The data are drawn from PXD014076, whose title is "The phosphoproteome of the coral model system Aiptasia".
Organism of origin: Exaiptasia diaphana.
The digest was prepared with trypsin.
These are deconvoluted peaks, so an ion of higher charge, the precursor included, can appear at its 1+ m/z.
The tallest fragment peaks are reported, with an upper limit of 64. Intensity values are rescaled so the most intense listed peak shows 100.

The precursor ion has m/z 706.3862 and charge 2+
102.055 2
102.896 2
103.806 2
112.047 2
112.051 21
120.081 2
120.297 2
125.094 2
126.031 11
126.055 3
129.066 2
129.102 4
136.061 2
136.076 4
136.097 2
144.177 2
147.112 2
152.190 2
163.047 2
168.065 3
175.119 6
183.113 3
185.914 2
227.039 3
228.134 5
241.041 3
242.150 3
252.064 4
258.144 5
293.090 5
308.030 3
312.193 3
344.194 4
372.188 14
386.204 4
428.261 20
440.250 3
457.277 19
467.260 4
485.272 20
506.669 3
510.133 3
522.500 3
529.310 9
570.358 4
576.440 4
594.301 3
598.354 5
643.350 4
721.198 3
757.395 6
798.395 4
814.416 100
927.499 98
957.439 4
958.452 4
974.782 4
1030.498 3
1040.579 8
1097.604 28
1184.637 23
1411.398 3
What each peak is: y1+ +R 175.119 | y4+ +PGV 428.261 | y5+ +T 529.310 | y6+ +N 643.350 | y7+ +N 757.395 | y8+ +G 814.416 | y9+ +L 927.499 | y10+ +I 1040.579 | y11+ +G 1097.604 | y12+ +S 1184.637 | b2+ +AG 129.066 | b3+ +V 228.134 | b5+ +SG 372.188 | b6+ +I 485.272 | b7+ +L 598.354 | b6-H2O+ 467.260 | a5+ 344.194 | a6+ 457.277 | a7+ 570.358 | int SGI 258.144
Candidate: AGVSGILGNNTPGVR
Confidence: very high, 99%
Mods: none | Elemental formula: C59H102N20O20 | Theoretical neutral mass: 1410.7579 Da | Error: -0.1 ppm | Intensity explained: 72% | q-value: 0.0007 | Species: Exaiptasia diaphana